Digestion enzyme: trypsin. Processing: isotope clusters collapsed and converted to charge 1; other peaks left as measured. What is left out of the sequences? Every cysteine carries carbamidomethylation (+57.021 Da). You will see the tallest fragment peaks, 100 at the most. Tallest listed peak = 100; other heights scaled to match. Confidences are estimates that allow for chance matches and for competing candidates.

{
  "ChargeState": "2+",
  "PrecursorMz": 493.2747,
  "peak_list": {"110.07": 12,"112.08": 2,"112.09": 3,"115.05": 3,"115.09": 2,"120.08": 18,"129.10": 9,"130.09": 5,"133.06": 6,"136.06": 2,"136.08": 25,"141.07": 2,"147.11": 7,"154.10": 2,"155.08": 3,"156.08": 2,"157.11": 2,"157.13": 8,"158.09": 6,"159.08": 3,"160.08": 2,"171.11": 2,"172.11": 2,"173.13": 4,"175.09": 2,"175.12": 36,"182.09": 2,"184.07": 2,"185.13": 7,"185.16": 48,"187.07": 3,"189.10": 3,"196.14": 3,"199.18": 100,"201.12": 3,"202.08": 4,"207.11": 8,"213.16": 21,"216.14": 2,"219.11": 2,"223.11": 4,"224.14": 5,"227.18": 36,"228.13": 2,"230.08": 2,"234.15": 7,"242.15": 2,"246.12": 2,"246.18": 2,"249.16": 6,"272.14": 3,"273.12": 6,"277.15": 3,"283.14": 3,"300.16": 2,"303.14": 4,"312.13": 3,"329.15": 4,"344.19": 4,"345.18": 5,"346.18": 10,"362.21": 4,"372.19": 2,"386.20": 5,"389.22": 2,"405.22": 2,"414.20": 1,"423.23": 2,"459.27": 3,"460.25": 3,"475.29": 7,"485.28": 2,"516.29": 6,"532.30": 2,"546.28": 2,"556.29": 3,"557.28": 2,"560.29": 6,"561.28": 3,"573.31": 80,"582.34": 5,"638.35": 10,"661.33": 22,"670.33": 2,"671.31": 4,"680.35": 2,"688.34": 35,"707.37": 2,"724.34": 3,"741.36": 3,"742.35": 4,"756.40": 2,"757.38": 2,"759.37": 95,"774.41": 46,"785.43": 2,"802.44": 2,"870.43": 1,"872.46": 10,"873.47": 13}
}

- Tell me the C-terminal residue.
  Arginine, i.e. R.

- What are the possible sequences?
  LLADGGLGNR (high)

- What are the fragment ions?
  112.09,Imm-R-NH3
115.05,int GG
157.11,y1-H2O
157.13,int LA-CO
158.09,y1-NH3
159.08,int AD-CO
171.11,int GL
175.12,y1
185.13,int LA
187.07,int AD
199.18,a2
227.18,b2
228.13,int GGL
230.08,int DGG
272.14,y2-NH3
300.16,int LAD
329.15,y3-NH3
346.18,y3
459.27,y4
516.29,y5
556.29,y6-NH3
573.31,y6
670.33,y7-H2O
671.31,y7-NH3
688.34,y7
741.36,y8-H2O
742.35,y8-NH3
759.37,y8
872.46,y9

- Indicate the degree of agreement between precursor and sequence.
  Expected m/z 493.2749; deviation -0.4 ppm.

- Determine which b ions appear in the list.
  b2.